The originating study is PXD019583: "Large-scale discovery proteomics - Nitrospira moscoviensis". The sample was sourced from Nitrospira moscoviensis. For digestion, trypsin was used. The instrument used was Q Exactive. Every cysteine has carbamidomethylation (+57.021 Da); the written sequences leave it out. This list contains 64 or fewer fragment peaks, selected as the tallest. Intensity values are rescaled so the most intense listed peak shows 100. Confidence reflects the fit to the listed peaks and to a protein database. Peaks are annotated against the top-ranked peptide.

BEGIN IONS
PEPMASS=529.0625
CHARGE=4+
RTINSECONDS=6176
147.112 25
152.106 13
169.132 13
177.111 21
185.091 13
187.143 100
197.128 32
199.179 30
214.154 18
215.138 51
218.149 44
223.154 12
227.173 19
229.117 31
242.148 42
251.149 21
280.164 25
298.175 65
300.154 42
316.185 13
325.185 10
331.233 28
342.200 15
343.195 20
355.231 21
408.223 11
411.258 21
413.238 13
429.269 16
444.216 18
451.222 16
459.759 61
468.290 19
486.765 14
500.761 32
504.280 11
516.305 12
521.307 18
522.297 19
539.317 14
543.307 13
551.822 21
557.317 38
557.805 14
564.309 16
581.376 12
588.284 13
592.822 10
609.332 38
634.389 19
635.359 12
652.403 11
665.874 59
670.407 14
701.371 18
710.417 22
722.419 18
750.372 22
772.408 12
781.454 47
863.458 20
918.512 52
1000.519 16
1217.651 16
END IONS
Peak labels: 147.112 is y1, 218.149 is y2, 331.233 is y3, 468.290 is y4, 581.376 is y5, 710.417 is y6, 781.454 is y7, 918.512 is y8, 459.759 is y8++, 516.305 is y9++, 551.822 is y10++, 1217.651 is y11, 609.332 is y11++, 665.874 is y12++, 722.419 is y13++, 215.138 is b2, 316.185 is b3, 429.269 is b4, 670.407 is b6, 543.307 is y10-NH3++, 197.128 is b2-H2O, 298.175 is b3-H2O, 411.258 is b4-H2O, 539.317 is b5-H2O, 652.403 is b6-H2O, 187.143 is a2, 199.179 is LL-CO internal, 214.154 is LQ-CO internal, 223.154 is LH-CO internal, 227.173 is LL internal, 229.117 is LD internal, 242.148 is LQ internal, 251.149 is LH internal, 300.154 is LDA internal, 325.185 is TLQ-H2O internal, 342.200 is LLD internal, 343.195 is TLQ internal, 355.231 is LQL internal, 413.238 is LLDA internal
Candidates, best first:
1. LTTLQLLLDALHAELHLAK (0.99)
Modifications: none; Molecular formula: C97H165N25O27; Share of listed intensity explained: 72%; Cleavages seen: 16 of 18; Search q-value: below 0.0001; Order taken from the database: L1-T2, Q5-L6